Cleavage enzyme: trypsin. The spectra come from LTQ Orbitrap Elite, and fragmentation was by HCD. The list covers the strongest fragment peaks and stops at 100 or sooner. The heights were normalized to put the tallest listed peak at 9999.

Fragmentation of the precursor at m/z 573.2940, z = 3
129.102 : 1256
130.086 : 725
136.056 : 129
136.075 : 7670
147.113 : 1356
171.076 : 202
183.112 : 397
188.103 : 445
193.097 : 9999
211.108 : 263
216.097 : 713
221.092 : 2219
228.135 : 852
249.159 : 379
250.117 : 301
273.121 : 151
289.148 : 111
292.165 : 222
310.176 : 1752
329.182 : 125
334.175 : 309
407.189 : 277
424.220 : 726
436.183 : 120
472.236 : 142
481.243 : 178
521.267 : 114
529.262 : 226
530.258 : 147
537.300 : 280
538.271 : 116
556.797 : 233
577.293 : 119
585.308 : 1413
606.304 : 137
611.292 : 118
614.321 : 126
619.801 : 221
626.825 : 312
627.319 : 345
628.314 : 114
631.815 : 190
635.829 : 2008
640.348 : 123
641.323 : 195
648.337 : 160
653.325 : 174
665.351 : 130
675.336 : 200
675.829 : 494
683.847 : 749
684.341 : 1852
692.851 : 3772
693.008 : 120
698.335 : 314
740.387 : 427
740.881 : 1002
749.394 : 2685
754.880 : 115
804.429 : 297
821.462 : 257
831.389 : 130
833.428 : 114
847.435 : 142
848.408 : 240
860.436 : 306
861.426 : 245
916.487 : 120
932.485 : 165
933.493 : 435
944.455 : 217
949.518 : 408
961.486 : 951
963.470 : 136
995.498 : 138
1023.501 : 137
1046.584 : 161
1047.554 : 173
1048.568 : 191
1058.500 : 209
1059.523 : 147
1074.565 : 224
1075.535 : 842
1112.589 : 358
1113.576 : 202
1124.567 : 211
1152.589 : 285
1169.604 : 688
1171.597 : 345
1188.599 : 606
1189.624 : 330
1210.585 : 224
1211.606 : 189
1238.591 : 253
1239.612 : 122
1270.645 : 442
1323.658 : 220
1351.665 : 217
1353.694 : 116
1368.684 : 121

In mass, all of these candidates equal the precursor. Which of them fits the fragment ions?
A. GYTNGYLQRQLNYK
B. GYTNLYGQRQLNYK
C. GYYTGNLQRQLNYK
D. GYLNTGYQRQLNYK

D, peptide GYLNTGYQRQLNYK. Matched b and y ions by option: 10 for A, 12 for B, 9 for C and 16 for D.

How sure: firm
Matched peaks:
129.10,y1-H2O
130.09,y1-NH3
136.08,Imm-Y
147.11,y1
188.10,int NT-CO
193.10,a2
216.10,int NT
221.09,b2
228.14,int LN
273.12,int NTG
292.17,y2-H2O
310.18,y2
329.18,int LNT
334.18,b3
407.19,y3-NH3
424.22,y3
436.18,int NTGY
537.30,y4
556.80,y8++
585.31,y9++
626.83,y10-H2O++
627.32,y10-NH3++
635.83,y10++
648.34,y5-NH3
683.85,y11-H2O++
684.34,y11-NH3++
692.85,y11++
740.39,y12-H2O++
740.88,y12-NH3++
749.39,y12++
804.43,y6-NH3
821.46,y6
932.49,y7-NH3
949.52,y7
1112.59,y8
1152.59,y9-NH3
1169.60,y9
1270.65,y10